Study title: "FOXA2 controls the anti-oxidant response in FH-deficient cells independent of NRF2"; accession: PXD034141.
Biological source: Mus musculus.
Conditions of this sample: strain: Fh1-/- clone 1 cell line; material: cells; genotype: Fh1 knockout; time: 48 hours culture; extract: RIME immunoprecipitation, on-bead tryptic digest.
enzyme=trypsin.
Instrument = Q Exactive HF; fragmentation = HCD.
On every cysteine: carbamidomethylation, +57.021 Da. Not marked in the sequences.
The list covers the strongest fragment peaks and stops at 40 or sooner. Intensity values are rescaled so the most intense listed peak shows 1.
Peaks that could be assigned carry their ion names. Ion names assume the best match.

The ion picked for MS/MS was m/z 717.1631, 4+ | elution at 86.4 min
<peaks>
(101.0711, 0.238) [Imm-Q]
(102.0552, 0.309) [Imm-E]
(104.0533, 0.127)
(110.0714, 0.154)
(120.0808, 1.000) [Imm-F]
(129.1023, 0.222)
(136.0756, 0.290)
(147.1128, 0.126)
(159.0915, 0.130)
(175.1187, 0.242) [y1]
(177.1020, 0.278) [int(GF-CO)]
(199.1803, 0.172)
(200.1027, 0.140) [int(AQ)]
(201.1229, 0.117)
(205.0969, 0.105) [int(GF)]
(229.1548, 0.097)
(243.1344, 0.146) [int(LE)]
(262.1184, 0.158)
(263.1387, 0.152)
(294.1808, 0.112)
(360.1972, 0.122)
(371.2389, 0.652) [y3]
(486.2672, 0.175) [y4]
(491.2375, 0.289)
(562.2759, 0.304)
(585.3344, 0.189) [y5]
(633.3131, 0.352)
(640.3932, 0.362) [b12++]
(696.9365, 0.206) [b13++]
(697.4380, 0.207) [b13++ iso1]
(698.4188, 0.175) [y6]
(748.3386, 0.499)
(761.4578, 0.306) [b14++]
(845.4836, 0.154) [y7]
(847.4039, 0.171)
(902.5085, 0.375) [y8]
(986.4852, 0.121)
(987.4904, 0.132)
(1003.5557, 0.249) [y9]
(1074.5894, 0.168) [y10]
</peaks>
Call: RGLLRPSTATLLLEAQAATGFLVDPVR (90%)
Matched intensity: 60% | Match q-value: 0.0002 | Stretches of unproven order: R1-L12, A15-A17, P25-V26